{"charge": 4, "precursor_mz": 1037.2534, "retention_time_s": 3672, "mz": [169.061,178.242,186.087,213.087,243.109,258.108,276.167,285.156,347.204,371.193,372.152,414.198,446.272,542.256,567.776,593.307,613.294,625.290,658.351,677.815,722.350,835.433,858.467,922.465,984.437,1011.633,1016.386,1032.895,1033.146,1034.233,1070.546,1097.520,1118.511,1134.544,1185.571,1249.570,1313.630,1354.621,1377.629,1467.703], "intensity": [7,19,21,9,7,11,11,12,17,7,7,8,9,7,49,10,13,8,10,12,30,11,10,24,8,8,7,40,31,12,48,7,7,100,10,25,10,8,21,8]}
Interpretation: GQVEQANQELQELIQSVKDFLNQEGADPDSIEM[Oxidation]VATR
ID confidence: 0.99
Alternatives: none
Share of listed intensity explained: 80% | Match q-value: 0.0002 | Species: Homo sapiens
Peak assignments: [(169.061, "b2-NH3"), (186.087, "b2"), (213.087, "internal DP"), (243.109, "internal NQ"), (258.108, "internal EQ"), (276.167, "y2"), (285.156, "b3"), (347.204, "y3"), (371.193, "internal QEL"), (372.152, "internal NQE"), (414.198, "b4"), (446.272, "y4"), (542.256, "b5"), (567.776, "y10^2"), (593.307, "y5"), (613.294, "b6"), (625.290, "y11^2"), (658.351, "y6-CH4SO"), (722.350, "y6"), (835.433, "y7"), (858.467, "y8-CH4SO"), (922.465, "y8"), (984.437, "b9"), (1070.546, "y10-CH4SO"), (1097.520, "b10"), (1134.544, "y10"), (1185.571, "y11-CH4SO"), (1249.570, "y11"), (1313.630, "y13-CH4SO"), (1354.621, "b12"), (1377.629, "y13"), (1467.703, "b13")]

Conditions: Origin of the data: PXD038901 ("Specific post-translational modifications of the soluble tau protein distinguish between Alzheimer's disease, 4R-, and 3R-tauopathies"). The sample analysed here came from Homo sapiens. Conditions of this sample: material: post mortem brain cortex. The proteins underwent trypsin digestion. Instrument: Orbitrap Fusion Lumos (fragmentation by HCD).